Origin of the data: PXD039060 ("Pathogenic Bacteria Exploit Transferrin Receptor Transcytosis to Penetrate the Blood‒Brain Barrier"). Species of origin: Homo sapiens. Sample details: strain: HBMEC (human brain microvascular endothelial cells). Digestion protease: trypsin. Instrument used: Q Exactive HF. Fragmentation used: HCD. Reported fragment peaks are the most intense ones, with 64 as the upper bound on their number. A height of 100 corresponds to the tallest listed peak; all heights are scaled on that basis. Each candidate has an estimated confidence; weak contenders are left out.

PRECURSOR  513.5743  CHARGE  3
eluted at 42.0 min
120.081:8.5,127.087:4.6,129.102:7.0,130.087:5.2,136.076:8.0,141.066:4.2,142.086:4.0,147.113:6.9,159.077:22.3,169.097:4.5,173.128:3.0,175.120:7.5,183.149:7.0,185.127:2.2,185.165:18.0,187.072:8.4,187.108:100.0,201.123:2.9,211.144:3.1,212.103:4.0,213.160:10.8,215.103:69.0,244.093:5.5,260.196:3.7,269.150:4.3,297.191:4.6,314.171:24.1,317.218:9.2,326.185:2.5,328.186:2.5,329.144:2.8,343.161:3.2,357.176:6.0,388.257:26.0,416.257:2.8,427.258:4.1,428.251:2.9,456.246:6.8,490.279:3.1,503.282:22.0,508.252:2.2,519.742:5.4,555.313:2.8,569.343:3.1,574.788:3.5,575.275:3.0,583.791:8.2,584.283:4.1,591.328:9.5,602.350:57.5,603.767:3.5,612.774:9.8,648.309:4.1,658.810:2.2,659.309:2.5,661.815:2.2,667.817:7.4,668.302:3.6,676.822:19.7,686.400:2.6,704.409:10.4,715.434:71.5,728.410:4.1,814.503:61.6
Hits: not identified